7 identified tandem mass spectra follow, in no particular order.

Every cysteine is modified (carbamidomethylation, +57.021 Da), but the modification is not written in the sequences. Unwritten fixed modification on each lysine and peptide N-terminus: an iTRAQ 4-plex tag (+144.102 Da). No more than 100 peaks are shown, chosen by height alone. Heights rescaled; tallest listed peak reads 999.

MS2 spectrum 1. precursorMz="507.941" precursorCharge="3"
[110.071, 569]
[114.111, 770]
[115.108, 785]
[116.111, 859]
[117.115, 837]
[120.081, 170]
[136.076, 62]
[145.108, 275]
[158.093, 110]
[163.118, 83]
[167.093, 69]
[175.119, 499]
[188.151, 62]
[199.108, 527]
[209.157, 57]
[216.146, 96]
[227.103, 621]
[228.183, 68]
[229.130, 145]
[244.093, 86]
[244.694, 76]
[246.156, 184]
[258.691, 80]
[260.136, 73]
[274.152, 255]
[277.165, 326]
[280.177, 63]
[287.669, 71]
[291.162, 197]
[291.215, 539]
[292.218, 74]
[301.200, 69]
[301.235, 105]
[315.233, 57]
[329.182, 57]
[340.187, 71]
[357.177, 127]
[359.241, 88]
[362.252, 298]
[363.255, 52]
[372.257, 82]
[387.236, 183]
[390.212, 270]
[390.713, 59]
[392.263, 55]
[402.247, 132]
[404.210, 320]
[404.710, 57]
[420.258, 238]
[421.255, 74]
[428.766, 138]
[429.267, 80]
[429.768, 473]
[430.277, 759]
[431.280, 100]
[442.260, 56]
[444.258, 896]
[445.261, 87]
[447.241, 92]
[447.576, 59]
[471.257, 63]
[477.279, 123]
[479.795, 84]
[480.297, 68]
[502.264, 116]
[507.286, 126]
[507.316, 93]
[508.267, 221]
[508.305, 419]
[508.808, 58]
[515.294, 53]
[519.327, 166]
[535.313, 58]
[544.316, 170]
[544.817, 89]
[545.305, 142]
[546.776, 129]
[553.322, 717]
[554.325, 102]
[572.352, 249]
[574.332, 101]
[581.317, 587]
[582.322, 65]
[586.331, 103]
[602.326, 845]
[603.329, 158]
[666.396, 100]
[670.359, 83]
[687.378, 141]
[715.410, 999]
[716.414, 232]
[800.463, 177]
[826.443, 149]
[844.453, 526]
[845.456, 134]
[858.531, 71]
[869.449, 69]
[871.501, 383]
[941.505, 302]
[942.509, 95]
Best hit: ELGHPEIGDAIAR
Est. probability: 99%
Modified residues: only the fixed ones | Monoisotopic mass: 1520.8069 Da | Protein's organism: Mus musculus | Measured neutral mass: 1520.801 Da
Labelled peaks: 110.071: immonium H, 114.111: reporter, 115.108: reporter, 116.111: reporter, 117.115: reporter, 145.108: whole tag, 158.093: y1-NH3, 175.119: y1, 199.108: internal PE-CO, 227.103: internal PE, 229.130: y2-NH3, 244.093: internal GDA, 246.156: y2, 274.152: b1, 291.162: b4++, 340.187: internal PEI, 357.177: internal IGDA, 359.241: y3, 387.236: b2, 404.210: b6++, 404.710: b6++ isotope, 430.277: y4, 431.280: y4 isotope, 444.258: b3, 445.261: b3 isotope, 471.257: y9++, 502.264: precursor-NH3+++, 545.305: y5, 546.776: b9++, 553.322: a4, 554.325: a4 isotope, 581.317: b4, 582.322: b4 isotope, 602.326: y6, 603.329: y6 isotope, 715.410: y7, 716.414: y7 isotope, 826.443: y8-H2O, 844.453: y8, 845.456: y8 isotope, 941.505: y9, 942.509: y9 isotope

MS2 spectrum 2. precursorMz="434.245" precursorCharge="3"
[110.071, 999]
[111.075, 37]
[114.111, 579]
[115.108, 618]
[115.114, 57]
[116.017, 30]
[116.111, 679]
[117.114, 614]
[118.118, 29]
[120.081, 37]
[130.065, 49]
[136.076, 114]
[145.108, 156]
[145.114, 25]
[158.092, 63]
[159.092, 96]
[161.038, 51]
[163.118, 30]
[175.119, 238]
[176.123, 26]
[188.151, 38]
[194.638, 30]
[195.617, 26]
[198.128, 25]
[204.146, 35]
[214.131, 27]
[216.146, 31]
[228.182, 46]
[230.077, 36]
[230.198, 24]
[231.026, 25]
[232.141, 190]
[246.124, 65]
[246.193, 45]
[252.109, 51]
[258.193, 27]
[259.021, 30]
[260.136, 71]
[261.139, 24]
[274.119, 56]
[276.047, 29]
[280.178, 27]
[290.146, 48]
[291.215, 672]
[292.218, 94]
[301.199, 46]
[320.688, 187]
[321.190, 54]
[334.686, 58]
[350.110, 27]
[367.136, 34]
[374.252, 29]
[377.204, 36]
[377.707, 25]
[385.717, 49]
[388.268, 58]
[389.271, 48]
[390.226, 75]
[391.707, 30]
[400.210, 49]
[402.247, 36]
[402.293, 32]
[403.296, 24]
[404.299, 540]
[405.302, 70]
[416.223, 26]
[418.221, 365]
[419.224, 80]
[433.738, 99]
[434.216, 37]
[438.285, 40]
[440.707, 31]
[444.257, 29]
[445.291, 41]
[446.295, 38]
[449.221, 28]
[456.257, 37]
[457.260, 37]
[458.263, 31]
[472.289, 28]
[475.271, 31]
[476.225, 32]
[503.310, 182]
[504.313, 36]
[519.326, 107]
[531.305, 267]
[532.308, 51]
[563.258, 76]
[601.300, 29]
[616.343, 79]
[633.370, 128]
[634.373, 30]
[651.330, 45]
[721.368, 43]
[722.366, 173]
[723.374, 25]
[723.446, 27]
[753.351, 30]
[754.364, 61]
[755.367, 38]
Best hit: SWLHNDLK
Est. probability: 99%
Modified residues: only the fixed ones | Monoisotopic mass: 1299.7179 Da | Protein's organism: Mus musculus | Measured neutral mass: 1299.713 Da
Labelled peaks: 110.071: immonium H, 111.075: immonium H isotope, 114.111: reporter, 115.108: reporter, 115.114: reporter, 116.111: reporter, 117.114: reporter, 118.118: reporter isotope, 145.108: whole tag, 159.092: immonium W, 204.146: a1, 230.077: internal ND, 232.141: b1, 252.109: internal HN, 291.215: y1, 292.218: y1 isotope, 334.686: b4++, 367.136: internal HND, 377.204: y5-NH3++, 377.707: y5-NH3++ isotope, 385.717: y5++, 390.226: a2, 391.707: b5++, 400.210: b2-H2O, 404.299: y2, 405.302: y2 isotope, 418.221: b2, 419.224: b2 isotope, 440.707: b6-NH3++, 449.221: b6++, 503.310: a3, 504.313: a3 isotope, 519.326: y3, 531.305: b3, 532.308: b3 isotope, 616.343: y4-NH3, 633.370: y4, 634.373: y4 isotope

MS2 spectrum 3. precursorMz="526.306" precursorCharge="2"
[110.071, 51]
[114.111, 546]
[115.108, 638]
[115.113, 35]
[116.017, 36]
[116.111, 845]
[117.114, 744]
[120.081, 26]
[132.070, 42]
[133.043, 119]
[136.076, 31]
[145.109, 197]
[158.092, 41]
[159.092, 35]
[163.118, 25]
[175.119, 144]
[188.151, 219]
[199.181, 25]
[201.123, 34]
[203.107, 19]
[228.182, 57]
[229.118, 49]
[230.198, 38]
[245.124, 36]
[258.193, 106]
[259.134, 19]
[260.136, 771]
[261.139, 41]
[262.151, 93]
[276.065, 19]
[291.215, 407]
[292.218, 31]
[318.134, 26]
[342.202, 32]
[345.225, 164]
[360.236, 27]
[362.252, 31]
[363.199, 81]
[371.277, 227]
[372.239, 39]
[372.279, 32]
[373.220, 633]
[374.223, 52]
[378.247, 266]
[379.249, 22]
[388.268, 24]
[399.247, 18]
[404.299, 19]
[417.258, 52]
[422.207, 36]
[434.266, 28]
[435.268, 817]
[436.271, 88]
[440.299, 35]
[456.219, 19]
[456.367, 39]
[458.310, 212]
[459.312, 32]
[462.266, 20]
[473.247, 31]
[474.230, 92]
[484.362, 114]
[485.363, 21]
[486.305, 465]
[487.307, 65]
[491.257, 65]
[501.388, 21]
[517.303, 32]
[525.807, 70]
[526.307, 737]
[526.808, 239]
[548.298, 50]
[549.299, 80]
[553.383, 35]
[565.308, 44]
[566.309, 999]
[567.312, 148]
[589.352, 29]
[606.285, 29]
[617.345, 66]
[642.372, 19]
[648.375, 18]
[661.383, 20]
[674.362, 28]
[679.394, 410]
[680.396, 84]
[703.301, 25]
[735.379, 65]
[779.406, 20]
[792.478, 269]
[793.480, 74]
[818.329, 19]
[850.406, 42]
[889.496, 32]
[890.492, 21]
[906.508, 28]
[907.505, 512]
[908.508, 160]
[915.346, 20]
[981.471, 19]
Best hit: DLLMGSK
Est. probability: 99%
Modified residues: only the fixed ones | Monoisotopic mass: 1050.5987 Da | Protein's organism: Mus musculus | Measured neutral mass: 1050.597 Da
Labelled peaks: 114.111: reporter, 115.108: reporter, 115.113: reporter, 116.111: reporter, 117.114: reporter, 145.109: whole tag, 260.136: b1, 261.139: b1 isotope, 291.215: y1, 292.218: y1 isotope, 345.225: a2, 360.236: y2-H2O, 373.220: b2, 374.223: b2 isotope, 378.247: y2, 379.249: y2 isotope, 417.258: y3-H2O, 435.268: y3, 436.271: y3 isotope, 458.310: a3, 459.312: a3 isotope, 486.305: b3, 487.307: b3 isotope, 517.303: precursor-H2O++, 526.307: precursor++, 526.808: precursor++ isotope, 548.298: y4-H2O, 566.309: y4, 567.312: y4 isotope, 589.352: a4, 617.345: b4, 661.383: y5-H2O, 674.362: b5, 679.394: y5, 680.396: y5 isotope, 792.478: y6, 793.480: y6 isotope

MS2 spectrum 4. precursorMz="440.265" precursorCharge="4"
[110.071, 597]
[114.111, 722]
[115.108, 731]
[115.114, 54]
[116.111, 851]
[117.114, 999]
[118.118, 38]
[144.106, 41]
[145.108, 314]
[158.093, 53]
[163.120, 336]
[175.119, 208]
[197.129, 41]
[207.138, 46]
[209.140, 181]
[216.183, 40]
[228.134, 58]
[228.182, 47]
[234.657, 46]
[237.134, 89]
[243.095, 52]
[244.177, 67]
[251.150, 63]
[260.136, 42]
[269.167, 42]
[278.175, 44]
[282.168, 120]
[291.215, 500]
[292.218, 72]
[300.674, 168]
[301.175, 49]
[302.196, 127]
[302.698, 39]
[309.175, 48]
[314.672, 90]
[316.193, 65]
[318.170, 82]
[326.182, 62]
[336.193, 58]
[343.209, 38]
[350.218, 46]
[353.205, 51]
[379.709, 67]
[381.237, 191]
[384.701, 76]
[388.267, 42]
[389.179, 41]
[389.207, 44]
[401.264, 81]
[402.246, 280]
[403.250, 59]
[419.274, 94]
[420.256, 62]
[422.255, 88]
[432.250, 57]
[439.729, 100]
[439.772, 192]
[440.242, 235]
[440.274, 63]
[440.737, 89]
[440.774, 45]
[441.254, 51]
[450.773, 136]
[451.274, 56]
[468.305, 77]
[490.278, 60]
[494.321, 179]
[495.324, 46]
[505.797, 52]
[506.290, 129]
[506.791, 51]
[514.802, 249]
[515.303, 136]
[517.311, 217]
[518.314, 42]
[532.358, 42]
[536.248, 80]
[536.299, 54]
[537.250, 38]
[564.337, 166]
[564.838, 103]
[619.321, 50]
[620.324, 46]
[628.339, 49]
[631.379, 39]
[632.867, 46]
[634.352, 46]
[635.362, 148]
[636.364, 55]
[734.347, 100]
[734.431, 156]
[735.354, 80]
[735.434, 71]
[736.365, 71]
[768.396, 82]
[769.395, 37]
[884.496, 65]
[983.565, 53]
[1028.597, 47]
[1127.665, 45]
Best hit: HVLHVQLNRPEK
Est. probability: 99%
Modified residues: only the fixed ones | Monoisotopic mass: 1757.0304 Da | Protein's organism: Mus musculus | Measured neutral mass: 1757.031 Da
Labelled peaks: 110.071: immonium H, 114.111: reporter, 115.108: reporter, 115.114: reporter, 116.111: reporter, 117.114: reporter, 118.118: reporter isotope, 145.108: whole tag, 209.140: internal HV-CO, 228.134: internal VQ, 237.134: internal HV, 251.150: internal LH, 282.168: b1, 291.215: y1, 292.218: y1 isotope, 316.193: b4++, 350.218: internal VLH, 381.237: b2, 402.246: y2-H2O, 403.250: y2-H2O isotope, 420.256: y2, 450.773: y6++, 451.274: y6++ isotope, 494.321: b3, 495.324: b3 isotope, 505.797: y7-H2O++, 506.290: y7-NH3++, 506.791: y7-NH3++ isotope, 514.802: y7++, 515.303: y7++ isotope, 517.311: y3, 518.314: y3 isotope, 564.337: y8++, 564.838: y8++ isotope, 631.379: b4, 632.867: y9++, 1028.597: y7, 1127.665: y8

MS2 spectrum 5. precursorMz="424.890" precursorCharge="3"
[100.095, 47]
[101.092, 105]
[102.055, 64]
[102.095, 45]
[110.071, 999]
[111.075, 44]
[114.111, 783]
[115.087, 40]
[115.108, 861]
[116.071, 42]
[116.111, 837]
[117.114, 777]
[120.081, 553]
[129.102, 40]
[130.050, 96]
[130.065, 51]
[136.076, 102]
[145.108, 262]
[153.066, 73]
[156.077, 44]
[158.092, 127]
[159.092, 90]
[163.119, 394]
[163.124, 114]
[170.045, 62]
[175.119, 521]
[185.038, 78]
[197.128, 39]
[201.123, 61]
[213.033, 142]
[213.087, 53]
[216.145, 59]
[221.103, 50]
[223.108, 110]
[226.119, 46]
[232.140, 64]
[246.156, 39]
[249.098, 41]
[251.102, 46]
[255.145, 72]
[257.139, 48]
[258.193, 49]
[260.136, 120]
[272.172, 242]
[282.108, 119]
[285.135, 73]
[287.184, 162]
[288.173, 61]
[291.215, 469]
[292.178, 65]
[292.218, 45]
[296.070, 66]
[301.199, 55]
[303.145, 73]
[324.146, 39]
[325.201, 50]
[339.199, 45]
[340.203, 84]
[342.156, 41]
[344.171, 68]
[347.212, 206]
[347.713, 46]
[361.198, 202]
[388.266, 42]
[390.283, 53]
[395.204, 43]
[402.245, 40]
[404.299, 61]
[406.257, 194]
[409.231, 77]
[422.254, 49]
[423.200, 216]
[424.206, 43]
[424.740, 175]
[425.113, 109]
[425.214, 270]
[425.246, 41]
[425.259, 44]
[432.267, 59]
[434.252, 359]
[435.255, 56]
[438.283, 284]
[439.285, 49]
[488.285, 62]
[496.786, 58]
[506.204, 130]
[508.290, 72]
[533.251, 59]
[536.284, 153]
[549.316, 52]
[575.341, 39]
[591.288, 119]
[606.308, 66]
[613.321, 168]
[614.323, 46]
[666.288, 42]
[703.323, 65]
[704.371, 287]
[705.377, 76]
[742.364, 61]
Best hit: AAFPEGFHPR
Est. probability: 99%
Modified residues: only the fixed ones | Monoisotopic mass: 1271.6533 Da | Protein's organism: Mus musculus | Measured neutral mass: 1271.648 Da
Labelled peaks: 102.055: immonium E, 110.071: immonium H, 111.075: immonium H isotope, 114.111: reporter, 115.108: reporter, 116.111: reporter, 117.114: reporter, 120.081: immonium F, 145.108: whole tag, 158.092: y1-NH3, 175.119: y1, 216.145: b1, 255.145: y2-NH3, 272.172: y2, 287.184: b2, 342.156: internal GFH, 406.257: a3, 409.231: y3, 434.252: b3, 435.255: b3 isotope, 613.321: y5, 614.323: y5 isotope, 742.364: y6

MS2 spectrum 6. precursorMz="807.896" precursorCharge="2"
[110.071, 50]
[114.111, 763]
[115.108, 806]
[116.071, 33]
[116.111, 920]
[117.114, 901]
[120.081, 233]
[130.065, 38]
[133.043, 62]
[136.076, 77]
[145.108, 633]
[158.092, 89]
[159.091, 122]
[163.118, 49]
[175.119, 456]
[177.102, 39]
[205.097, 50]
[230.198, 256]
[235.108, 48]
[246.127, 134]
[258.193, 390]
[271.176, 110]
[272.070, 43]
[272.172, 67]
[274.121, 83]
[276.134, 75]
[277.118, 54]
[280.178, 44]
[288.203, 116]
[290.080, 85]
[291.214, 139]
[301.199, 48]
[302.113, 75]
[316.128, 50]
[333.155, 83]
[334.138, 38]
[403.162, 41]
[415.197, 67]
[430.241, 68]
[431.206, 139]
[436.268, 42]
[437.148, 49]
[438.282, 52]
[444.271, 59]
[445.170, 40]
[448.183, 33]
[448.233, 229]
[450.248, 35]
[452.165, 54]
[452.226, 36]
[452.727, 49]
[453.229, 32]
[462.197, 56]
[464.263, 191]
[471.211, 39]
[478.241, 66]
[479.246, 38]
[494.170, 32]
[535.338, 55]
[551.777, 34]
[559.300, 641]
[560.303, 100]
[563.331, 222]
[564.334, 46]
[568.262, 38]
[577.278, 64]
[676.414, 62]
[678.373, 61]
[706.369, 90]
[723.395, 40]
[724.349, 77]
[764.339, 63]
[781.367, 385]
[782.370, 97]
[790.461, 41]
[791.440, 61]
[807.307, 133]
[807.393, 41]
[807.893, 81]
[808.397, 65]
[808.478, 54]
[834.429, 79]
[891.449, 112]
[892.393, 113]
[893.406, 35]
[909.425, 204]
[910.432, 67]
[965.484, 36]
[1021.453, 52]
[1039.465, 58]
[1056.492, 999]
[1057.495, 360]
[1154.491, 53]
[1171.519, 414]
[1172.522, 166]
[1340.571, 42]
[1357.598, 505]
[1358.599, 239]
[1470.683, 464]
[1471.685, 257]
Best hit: LWDFQGFECIR
Est. probability: 99%
Modified residues: only the fixed ones | Monoisotopic mass: 1613.7782 Da | Protein's organism: Mus musculus | Measured neutral mass: 1613.777 Da
Labelled peaks: 114.111: reporter, 115.108: reporter, 116.111: reporter, 117.114: reporter, 120.081: immonium F, 133.043: immonium C(cam), 145.108: whole tag, 158.092: y1-NH3, 159.091: immonium W, 175.119: y1, 177.102: internal GF-CO, 205.097: internal GF, 230.198: a1, 246.127: internal CI-CO, 258.193: b1, 271.176: y2-NH3, 272.070: internal EC-H2O, 274.121: internal CI, 276.134: internal FQ, 277.118: internal FE, 288.203: y2, 290.080: internal EC, 302.113: internal WD, 316.128: internal GFE-H2O, 333.155: internal FQG, 334.138: internal GFE, 403.162: internal ECI, 431.206: y3-NH3, 437.148: internal FEC, 444.271: b2, 448.183: internal DFQG, 448.233: y3, 462.197: internal QGFE, 494.170: internal GFEC, 559.300: b3, 560.303: b3 isotope, 577.278: y4, 678.373: a4, 706.369: b4, 724.349: y5, 764.339: y6-NH3, 781.367: y6, 782.370: y6 isotope, 807.893: precursor++, 808.397: precursor++ isotope, 834.429: b5, 891.449: b6, 892.393: y7-NH3, 909.425: y7, 910.432: y7 isotope, 1039.465: y8-NH3, 1056.492: y8, 1057.495: y8 isotope, 1154.491: y9-NH3, 1171.519: y9, 1172.522: y9 isotope, 1340.571: y10-NH3, 1357.598: y10, 1358.599: y10 isotope

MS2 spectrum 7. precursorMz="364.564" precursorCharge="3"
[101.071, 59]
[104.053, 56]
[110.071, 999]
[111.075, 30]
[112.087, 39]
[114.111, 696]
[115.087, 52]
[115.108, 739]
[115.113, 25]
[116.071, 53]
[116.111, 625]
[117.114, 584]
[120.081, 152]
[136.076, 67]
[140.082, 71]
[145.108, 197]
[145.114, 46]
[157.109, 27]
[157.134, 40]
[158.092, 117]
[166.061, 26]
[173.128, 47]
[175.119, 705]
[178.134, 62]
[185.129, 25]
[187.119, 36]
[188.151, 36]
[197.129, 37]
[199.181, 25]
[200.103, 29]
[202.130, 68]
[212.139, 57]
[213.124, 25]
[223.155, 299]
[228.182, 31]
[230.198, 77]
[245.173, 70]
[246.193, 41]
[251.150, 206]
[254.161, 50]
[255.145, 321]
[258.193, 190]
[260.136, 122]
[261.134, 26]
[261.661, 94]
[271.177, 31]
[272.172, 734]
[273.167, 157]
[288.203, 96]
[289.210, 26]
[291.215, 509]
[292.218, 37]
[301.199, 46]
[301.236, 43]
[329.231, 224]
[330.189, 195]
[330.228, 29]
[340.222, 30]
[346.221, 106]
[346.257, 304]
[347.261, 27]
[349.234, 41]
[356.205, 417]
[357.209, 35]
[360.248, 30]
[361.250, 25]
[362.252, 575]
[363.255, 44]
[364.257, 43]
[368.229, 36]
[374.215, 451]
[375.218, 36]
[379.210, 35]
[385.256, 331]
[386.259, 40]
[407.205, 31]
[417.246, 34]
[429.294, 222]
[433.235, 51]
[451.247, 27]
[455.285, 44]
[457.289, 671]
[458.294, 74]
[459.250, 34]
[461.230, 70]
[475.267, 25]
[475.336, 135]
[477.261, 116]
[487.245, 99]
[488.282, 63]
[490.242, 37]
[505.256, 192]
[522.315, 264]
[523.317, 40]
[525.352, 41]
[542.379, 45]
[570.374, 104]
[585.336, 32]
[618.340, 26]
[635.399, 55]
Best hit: LAQIHIPR
Est. probability: 99%
Modified residues: only the fixed ones | Monoisotopic mass: 1090.6733 Da | Protein's organism: Mus musculus | Measured neutral mass: 1090.670 Da
Labelled peaks: 101.071: immonium Q, 110.071: immonium H, 111.075: immonium H isotope, 112.087: immonium R-NH3, 114.111: reporter, 115.108: reporter, 115.113: reporter, 116.111: reporter, 117.114: reporter, 145.108: whole tag, 157.109: y1-H2O, 158.092: y1-NH3, 175.119: y1, 200.103: internal AQ, 223.155: internal IH-CO, 230.198: a1, 251.150: internal IH, 254.161: y2-H2O, 255.145: y2-NH3, 258.193: b1, 261.661: y4++, 272.172: y2, 301.236: a2, 329.231: b2, 368.229: y3-NH3, 379.210: internal QIH, 385.256: y3, 386.259: y3 isotope, 429.294: a3, 457.289: b3, 458.294: b3 isotope, 522.315: y4, 523.317: y4 isotope, 542.379: a4, 570.374: b4, 635.399: y5

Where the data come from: The analysed material came from Mus musculus. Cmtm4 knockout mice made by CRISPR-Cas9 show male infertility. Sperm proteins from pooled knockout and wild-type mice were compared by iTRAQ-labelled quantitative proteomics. Pooled sperm proteins reduced with DTT, alkylated with iodoacetamide, trypsin digested overnight, iTRAQ labelled; analysed on a Q Exactive. Sample conditions: material: sperm; itraq mix: Cmtm4 knockout and wild type. Proteolytic enzyme: trypsin. Analysis was carried out on Q Exactive.